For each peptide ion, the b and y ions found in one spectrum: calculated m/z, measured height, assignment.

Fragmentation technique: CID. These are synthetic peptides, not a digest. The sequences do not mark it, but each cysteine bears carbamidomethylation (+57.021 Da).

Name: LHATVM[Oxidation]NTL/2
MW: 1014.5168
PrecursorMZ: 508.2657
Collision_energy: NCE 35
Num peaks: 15
233.150 3 y2
251.150 3 b2
322.187 2 b3
347.193 3 y3
392.195 3 b7^2
423.235 2 b4
442.718 100 b8^2
451.724 4 y8^2
494.228 6 y4
522.303 5 b5
593.296 1 y5
669.339 9 b6
765.381 1 y7
783.382 6 b7
884.429 7 b8

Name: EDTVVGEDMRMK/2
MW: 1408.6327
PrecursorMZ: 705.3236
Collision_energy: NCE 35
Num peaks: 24
245.077 2 b2
278.153 2 y2
346.124 5 b3
434.254 3 y3
445.193 12 b4
483.231 10 y8^2
532.765 10 y9^2
544.261 10 b5
565.295 36 y4
566.751 14 b10^2
583.289 76 y10^2
601.283 14 b6
640.802 29 y11^2
680.322 24 y5
730.325 5 b7
809.364 12 y6
845.352 7 b8
866.386 100 y7
965.454 66 y8
1064.523 5 y9
1132.494 3 b10
1165.570 3 y10
1263.534 5 b11
1280.597 3 y11

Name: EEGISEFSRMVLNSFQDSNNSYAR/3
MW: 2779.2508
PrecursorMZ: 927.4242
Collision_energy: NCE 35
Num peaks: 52
316.114 10 b3
409.219 12 y3
429.198 14 b4
496.251 31 y4
516.230 8 b5
518.241 16 b9^2
527.731 8 y9^2
583.761 8 b10^2
601.265 18 y10^2
610.294 27 y5
633.295 49 b11^2
644.781 16 y11^2
645.273 16 b6
689.837 24 b12^2
701.803 20 y12^2
724.337 18 y6
746.859 20 b13^2
758.345 57 y13^2
790.375 47 b14^2
792.341 22 b7
807.879 16 y14^2
811.369 92 y7
863.909 51 b15^2
873.399 22 y15^2
879.373 18 b8
951.450 10 y16^2
985.452 29 b17^2
994.966 18 y17^2
1028.968 12 b18^2
1035.474 14 b9
1054.455 100 y9
1068.500 37 y18^2
1085.989 18 b19^2
1133.021 12 y19^2
1143.011 24 b20^2
1166.515 22 b10
1176.537 88 y20^2
1186.527 10 b21^2
1201.523 41 y10
1233.079 12 y21^2
1261.590 33 y22^2
1265.583 57 b11
1268.058 41 b22^2
1288.555 27 y11
1303.577 10 b23^2
1326.111 8 y23^2
1378.667 31 b12
1402.598 24 y12
1492.710 8 b13
1515.682 16 y13
1579.742 6 b14
1726.811 6 b15